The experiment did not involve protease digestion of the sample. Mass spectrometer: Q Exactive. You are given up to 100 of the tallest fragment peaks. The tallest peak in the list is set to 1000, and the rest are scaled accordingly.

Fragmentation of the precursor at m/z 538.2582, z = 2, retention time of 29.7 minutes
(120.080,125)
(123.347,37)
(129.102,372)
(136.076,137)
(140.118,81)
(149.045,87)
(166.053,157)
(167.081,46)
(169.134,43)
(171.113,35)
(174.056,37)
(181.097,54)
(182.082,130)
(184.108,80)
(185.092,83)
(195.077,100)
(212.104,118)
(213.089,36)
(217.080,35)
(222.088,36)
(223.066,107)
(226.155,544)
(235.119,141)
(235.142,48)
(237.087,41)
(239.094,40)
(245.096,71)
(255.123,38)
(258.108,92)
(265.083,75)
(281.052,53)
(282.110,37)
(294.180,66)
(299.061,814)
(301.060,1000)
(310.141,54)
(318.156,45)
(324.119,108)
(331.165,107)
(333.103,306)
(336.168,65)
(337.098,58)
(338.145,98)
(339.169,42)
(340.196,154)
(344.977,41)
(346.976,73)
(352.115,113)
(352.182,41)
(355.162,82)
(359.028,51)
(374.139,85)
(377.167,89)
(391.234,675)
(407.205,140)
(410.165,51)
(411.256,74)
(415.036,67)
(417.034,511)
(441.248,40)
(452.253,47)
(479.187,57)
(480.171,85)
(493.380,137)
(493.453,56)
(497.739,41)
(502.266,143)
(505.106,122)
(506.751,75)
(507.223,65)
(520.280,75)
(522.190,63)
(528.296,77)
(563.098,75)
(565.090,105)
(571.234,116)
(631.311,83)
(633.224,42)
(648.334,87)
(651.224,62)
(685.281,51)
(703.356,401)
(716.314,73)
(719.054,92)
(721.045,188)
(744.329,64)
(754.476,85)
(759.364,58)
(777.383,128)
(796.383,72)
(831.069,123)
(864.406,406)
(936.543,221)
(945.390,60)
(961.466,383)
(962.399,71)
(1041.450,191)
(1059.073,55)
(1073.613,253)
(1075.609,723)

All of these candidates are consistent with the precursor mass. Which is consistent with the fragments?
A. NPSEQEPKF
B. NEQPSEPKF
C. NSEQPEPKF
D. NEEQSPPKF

A - NPSEQEPKF. Matched ions (b and y): 9 for A, 5 for B, 5 for C and 4 for D.

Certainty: 99%
Peak identities: F immonium at 120.080, a2 at 184.108, b2-NH3 at 195.077, b2 at 212.104, b3-NH3 at 282.110, y2 at 294.180, y3 at 391.234, b4-H2O at 410.165, y4-H2O at 502.266, y4 at 520.280, y5-NH3 at 631.311, y5 at 648.334, b6 at 685.281, y6-H2O at 759.364, y6 at 777.383, y7 at 864.406, y8 at 961.466